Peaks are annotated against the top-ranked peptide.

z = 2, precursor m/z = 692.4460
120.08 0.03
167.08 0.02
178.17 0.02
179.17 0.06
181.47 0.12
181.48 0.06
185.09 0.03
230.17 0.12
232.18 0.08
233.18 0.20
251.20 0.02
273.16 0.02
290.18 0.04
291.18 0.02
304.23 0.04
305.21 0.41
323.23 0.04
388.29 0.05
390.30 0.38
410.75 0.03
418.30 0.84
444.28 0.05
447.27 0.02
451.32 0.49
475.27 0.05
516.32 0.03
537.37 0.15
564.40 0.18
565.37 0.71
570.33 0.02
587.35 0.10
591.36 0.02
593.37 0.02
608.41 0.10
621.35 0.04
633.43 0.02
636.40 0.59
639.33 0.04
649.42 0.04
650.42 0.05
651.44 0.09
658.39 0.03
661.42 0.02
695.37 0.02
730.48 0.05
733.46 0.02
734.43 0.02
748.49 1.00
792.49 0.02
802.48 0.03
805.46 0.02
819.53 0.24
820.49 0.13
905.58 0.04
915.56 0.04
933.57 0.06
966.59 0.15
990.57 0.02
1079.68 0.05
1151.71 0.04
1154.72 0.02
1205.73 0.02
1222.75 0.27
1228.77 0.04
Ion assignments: immonium F = 120.08 | int PS-H2O = 167.08 | int PS = 185.09 | tag ion = 305.21 | a_1 = 390.30 | b_1 = 418.30 | y_1 = 451.32 | a_2 = 537.37 | y_2 = 564.40 | b_2 = 565.37 | a_3 = 608.41 | y_3-H2O = 633.43 | b_3 = 636.40 | y_3 = 651.44 | y_4-H2O = 730.48 | b_4 = 733.46 | y_4 = 748.49 | a_5 = 792.49 | b_5-H2O = 802.48 | y_5 = 819.53 | b_5 = 820.49 | a_6 = 905.58 | b_6-H2O = 915.56 | b_6 = 933.57 | y_6 = 966.59
Peptide: [+304.2071]-LFAPSIK[+304.2071]
Certainty: 0.99
Other candidates: none
Mods: a TMTpro tag on the N-terminus and a TMTpro tag on K7 | Share of listed intensity explained: 75% | Precursor neutral mass: 1382.877 Da

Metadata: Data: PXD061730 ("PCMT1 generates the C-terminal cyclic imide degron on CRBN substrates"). The study covers Homo sapiens and Mus musculus. Recorded for this sample: run type: fraction series; material: hippocampus; tmt channels: wild type and Crbn knockout mice (4 each); fraction: 14. Protease: trypsin. MS2 spectra: HCD, acquired on Orbitrap Eclipse.